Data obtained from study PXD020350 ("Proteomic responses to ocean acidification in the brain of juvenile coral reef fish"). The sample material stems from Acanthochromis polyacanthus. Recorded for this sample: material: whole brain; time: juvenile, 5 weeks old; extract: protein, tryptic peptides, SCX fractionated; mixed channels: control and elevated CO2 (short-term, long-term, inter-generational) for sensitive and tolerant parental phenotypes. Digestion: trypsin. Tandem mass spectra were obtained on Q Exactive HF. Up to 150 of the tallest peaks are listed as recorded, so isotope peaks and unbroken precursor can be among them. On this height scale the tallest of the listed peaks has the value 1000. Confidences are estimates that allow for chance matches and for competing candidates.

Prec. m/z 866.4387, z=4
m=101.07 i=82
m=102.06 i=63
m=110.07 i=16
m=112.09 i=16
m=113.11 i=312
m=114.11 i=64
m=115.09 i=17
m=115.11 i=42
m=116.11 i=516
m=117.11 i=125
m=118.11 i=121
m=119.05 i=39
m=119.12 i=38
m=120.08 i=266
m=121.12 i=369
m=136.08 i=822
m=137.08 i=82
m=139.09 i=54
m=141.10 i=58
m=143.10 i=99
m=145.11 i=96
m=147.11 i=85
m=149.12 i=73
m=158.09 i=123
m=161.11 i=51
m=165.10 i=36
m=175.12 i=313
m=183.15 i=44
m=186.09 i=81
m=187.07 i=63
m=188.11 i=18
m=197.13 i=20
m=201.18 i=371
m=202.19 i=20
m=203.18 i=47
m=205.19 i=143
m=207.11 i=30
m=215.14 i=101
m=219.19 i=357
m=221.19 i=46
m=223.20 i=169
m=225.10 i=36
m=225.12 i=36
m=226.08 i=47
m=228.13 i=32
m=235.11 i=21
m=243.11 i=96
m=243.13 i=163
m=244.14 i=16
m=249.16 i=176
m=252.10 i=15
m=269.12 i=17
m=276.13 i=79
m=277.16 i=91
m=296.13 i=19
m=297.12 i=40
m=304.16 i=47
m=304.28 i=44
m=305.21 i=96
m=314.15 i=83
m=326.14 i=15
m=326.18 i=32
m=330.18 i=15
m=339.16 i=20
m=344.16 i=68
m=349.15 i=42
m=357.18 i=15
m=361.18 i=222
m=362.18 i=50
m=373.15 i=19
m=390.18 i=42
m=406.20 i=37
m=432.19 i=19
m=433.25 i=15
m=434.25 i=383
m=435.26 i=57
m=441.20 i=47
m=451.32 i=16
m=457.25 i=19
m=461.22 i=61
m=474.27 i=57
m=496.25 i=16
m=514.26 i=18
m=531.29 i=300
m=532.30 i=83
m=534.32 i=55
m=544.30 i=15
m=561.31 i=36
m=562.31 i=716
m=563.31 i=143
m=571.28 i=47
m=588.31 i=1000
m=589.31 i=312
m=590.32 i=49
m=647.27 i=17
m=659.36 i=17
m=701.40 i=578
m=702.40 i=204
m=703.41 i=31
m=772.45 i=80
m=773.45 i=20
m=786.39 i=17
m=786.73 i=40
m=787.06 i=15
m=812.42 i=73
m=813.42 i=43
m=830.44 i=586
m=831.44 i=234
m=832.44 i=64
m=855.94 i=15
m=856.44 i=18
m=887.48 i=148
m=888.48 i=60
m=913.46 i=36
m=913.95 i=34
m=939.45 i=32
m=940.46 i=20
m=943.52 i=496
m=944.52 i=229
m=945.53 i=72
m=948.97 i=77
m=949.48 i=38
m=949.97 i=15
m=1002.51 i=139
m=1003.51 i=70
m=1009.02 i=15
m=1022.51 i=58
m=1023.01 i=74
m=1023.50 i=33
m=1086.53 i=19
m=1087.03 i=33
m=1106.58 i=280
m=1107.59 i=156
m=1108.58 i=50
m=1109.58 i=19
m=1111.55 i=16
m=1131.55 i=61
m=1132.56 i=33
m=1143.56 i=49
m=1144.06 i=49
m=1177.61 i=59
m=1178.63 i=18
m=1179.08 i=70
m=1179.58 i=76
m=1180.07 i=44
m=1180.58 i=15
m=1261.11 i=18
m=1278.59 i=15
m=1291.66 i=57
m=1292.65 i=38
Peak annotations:
- y1 +R, 175.12
- y2 +E, 304.16
- y3 +G, 361.18
- y4 +L, 474.27
- y5 +G, 531.29
- y6 +G, 588.31
- y7 +L, 701.40
- y8 +E, 830.44
- y9 +L, 943.52
- y10 +Y, 1106.58
- y11 +A, 1177.61
- y12 +N, 1291.66
- b1 +[+304.2054]-E, 434.25
- b2 +Q, 562.31
- b3 +P, 659.36
- b4 +L, 772.45
- b5 +D, 887.48
- b6 +D, 1002.51
- b7 +E, 1131.55
- b8 +M[+15.9949], 1278.59
- b9++ +K[+304.2054], 855.94
- b10++ +D, 913.46
- b11++ +A, 948.97
- b12++ +F, 1022.51
- b13++ +Q, 1086.53
- b14++ +N, 1143.56
- b15++ +A, 1179.08
- y1-NH3, 158.09
- y3-NH3, 344.16
- y4-NH3, 457.25
- y5-NH3, 514.26
- y6-NH3, 571.28
- y8-H2O, 812.42
- b2-H2O, 544.30
- b11-NH3++, 940.46
- a2, 534.32
- int. NA, 186.09
- int. DA, 187.07
- int. AY-CO, 207.11
- int. LE-CO, 215.14
- int. LE-H2O, 225.12
- int. LGG, 228.13
- int. AY, 235.11
- int. QN, 243.11
- int. LE, 243.13
- int. YL-CO, 249.16
- int. FQ, 276.13
- int. YL, 277.16
- int. QNA, 314.15
- int. NAY, 349.15
- int. ELGG, 357.18
- int. FQN, 390.18
- int. YLE, 406.20
- int. PLDD, 441.20
- int. AFQN, 461.22
- imm. Q, 101.07
- imm. E, 102.06
- imm. R-NH3, 112.09
- imm. Y, 136.08
- tag reporter, 113.11
- tag reporter, 114.11
- tag reporter, 115.11
- tag reporter, 116.11
- tag reporter, 117.11
- tag reporter, 118.11
- tag reporter, 119.12
- tag reporter, 121.12
- imm. Y M+1, 137.08
- int. LE M+1, 244.14
- y3 M+1, 362.18
- b1 M+1, 435.26
- b2 M+1, 563.31
- y6 M+1, 589.31
- y6 M+2, 590.32
- y7 M+1, 702.40
- y7 M+2, 703.41
- b4 M+1, 773.45
- y8-H2O M+1, 813.42
- y8 M+1, 831.44
- y8 M+2, 832.44
- b9++ M+1, 856.44
- b5 M+1, 888.48
- y9 M+1, 944.52
- y9 M+2, 945.53
- b11++ M+1, 949.48
- b11++ M+2, 949.97
- b6 M+1, 1003.51
- b13++ M+1, 1087.03
- y10 M+1, 1107.59
- y10 M+2, 1108.58
- y10 M+3, 1109.58
- b7 M+1, 1132.56
- b14++ M+1, 1144.06
- b15++ M+1, 1179.58
- b15++ M+2, 1180.07
- b15++ M+3, 1180.58
- y12 M+1, 1292.65
Interpretation: [+304.2054]-EQPLDDEM[+15.9949]K[+304.2054]DAFQNAYLELGGLGER
Assignment confidence: 99%
Elemental formula: C136[13C]14H236N38[15N]2O51S | Calculated monoisotopic mass: 3461.7234 Da | Share of listed intensity explained: 80% | Bond coverage: 24 of 24 | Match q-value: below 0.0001 | Protein match: Sodium/potassium-transporting ATPase subunit alpha (A0A3Q1FJ71) | Residues: 459-483 | Taxon: Acanthochromis polyacanthus | Precursor neutral mass: 3461.726 Da